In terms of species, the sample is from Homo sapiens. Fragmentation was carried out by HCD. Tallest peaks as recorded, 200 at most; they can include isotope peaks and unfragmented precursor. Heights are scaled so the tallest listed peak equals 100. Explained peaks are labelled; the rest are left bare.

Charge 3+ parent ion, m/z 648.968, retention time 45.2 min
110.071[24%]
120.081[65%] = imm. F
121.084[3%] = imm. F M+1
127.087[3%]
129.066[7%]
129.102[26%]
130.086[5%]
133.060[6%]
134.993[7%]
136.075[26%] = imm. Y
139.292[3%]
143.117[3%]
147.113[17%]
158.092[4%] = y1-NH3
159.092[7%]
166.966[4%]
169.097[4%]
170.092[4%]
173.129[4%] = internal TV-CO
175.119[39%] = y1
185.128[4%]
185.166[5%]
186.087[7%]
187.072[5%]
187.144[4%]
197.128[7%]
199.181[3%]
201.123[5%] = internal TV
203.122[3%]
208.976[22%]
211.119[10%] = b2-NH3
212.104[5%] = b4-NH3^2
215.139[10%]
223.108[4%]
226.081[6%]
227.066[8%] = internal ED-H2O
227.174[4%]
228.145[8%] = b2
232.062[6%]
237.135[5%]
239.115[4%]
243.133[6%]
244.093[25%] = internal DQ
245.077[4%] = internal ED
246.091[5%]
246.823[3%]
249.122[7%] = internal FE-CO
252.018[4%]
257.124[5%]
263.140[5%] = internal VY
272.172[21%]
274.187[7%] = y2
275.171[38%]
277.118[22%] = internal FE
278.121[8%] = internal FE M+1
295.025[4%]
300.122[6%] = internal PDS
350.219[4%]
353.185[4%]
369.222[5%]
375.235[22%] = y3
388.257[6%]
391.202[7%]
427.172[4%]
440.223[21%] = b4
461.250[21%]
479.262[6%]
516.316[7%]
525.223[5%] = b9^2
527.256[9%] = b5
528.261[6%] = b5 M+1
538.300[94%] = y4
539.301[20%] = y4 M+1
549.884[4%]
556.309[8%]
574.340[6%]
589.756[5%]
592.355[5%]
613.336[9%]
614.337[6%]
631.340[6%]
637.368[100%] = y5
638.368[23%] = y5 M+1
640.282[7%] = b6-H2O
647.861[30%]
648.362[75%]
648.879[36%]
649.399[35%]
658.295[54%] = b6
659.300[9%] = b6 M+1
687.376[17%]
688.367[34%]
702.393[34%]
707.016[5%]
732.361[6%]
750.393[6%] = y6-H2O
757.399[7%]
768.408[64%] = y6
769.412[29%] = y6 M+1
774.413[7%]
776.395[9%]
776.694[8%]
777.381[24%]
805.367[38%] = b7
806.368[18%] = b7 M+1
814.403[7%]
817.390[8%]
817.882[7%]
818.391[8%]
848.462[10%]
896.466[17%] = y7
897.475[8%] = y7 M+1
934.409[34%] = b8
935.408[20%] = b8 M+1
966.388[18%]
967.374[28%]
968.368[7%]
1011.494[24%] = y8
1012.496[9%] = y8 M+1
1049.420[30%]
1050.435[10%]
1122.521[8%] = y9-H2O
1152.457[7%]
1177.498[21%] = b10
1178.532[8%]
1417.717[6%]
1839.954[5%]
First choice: ARPDSMFEDQMVYTVR, 0.99
Calculated monoisotopic mass: 1943.8870 Da | Source protein: Amidophosphoribosyltransferase (PPAT, Q06203) | Residues: 288-303 | Species: Homo sapiens | Measured neutral mass: 1943.882 Da